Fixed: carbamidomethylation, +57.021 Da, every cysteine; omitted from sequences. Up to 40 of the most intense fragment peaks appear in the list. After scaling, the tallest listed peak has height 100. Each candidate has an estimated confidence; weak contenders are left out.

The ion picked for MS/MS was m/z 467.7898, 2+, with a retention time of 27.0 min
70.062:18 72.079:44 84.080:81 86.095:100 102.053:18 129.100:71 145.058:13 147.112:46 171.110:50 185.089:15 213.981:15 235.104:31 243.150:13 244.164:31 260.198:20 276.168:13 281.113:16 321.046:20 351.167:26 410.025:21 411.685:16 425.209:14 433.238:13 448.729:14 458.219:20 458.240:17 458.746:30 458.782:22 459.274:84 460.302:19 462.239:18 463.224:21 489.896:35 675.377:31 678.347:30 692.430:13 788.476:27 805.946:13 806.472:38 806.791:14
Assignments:
mz,ion
147.112,y_1 +K
260.198,y_2 +I
692.430,y_6
806.472,y_7 +N
463.224,b_4
675.377,b_6 +IV
129.100,y_1-H2O
458.782,prec-H2O++
459.274,prec-NH3++
72.079,imm(V)
84.080,imm(K-NH3)
86.095,imm(L/I)
Best match: KNGYIVIK
Chance of being right: 0.99
PTMs: none | Formula: C44H75N11O11 | Calculated monoisotopic mass: 933.5648 Da | Precursor mass error: +0.3 ppm | Matched intensity: 50% | Cleavages seen: 5 of 7 | Neutral mass: 933.565 Da | Stretches of unproven order: G3-Y4, I5-V6

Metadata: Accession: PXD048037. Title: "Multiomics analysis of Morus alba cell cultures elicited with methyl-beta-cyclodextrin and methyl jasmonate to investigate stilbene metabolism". Sample species: Morus alba. Sample conditions: material: suspension culture cells; extract: total protein, phenol extraction, tryptic digest. Enzyme: trypsin. For these measurements the instrument was 6550 iFunnel Q-TOF LC/MS and fragmentation was done by CID.